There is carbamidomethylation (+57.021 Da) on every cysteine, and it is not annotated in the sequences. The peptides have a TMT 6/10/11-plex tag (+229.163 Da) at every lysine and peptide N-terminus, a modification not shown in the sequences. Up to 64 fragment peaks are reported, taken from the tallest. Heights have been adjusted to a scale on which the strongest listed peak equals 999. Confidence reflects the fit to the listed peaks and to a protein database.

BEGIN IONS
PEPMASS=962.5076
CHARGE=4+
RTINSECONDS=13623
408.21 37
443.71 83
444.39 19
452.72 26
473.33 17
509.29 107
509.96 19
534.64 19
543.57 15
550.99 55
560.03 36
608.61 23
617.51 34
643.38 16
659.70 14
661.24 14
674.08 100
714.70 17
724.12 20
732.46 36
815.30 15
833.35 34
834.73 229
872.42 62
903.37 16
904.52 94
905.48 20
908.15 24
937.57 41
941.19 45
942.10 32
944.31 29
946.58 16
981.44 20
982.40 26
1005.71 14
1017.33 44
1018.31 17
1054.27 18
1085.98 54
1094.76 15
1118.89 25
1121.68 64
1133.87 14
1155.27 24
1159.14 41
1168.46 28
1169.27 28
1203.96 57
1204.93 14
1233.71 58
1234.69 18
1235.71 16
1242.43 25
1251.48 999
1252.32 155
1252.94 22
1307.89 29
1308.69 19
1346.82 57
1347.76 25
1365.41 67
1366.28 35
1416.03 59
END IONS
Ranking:
  SGVSTATAITDIPSGNLAGSGEAGKLEEVMQELR [90%]
Modified residues: only the fixed ones; Chemical formula: C157[13C]8H278N42[15N]2O58S; Calculated mass: 3846.0086 Da; Error: -1.9 ppm; Backbone bonds with an ion: 9 of 33; From protein: Coronin (Coro1b, G3V940); Species: Rattus norvegicus; Precursor neutral mass: 3846.001 Da
Marked peaks: 1251.48 -> y22++, 834.73 -> y22+++, 509.29 -> b9++, 674.08 -> b12++, 904.52 -> y7 or b8, 1365.41 -> y24++, 1121.68 -> y19-H2O++, 1233.71 -> b11, 1346.82 -> b12, 1159.14 -> y20++, 732.46 -> b6, 833.35 -> b7, 1307.89 -> y23++, 1347.76 -> b12 isotope, 908.15 -> b17++, 1234.69 -> b11 isotope, 473.33 -> b3

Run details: organism=Rattus norvegicus. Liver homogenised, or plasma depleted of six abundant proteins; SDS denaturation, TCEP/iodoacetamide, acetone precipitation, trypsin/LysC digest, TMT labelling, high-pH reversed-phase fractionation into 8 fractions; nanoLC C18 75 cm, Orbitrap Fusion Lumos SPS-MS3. The sample: strain: Han Wistar (RjHan:WI); time: 12 weeks on diet; diet: CDAA and CSAA animals mixed in one TMT plex. The proteins were cleaved with trypsin. Measured on Orbitrap Fusion Lumos (CID). The fragment scans are low resolution (about ±0.5 m/z).